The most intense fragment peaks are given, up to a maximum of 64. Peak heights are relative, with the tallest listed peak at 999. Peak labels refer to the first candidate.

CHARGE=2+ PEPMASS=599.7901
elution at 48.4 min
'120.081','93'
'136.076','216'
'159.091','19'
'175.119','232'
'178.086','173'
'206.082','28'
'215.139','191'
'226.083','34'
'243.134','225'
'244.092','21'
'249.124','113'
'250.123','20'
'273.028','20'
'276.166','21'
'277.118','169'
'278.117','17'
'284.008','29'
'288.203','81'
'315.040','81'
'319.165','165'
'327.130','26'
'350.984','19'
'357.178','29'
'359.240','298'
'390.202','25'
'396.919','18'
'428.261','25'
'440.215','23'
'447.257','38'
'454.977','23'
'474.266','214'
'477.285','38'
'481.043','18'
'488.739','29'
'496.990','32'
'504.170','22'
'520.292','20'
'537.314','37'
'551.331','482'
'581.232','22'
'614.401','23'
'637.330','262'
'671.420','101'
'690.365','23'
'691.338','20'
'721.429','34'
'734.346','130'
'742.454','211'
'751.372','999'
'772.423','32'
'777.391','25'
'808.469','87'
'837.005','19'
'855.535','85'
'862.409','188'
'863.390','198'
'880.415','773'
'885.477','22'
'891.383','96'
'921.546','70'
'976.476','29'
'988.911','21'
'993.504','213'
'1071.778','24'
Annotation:
175.119 y1 +R
288.203 y2 +I
359.240 y3 +A
474.266 y4 +D
637.330 y5 +Y
751.372 y6 +N
880.415 y7 +E
993.504 y8 +L
206.082 b1 +(ac)-Y
319.165 b2 +L
734.346 y6-NH3
862.409 y7-H2O
863.390 y7-NH3
976.476 y8-NH3
488.739 y8-NH3^2
178.086 a1
215.139 internal LE-CO
226.083 internal EN-H2O
243.134 internal LE
244.092 internal EN
357.178 internal LEN
136.076 Imm-Y
Best hit: (ac)-YLENYDAIR
Assignment confidence: 99%
Molecular formula: C54H79N13O18; Calculated monoisotopic mass: 1197.5666 Da; Error: -0.8 ppm; Matched intensity: 67%; Bonds covered: 8 of 8; Measured neutral mass: 1197.566 Da

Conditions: The sample derives from Homo sapiens. The protease here was trypsin. Fragment ions were generated by HCD.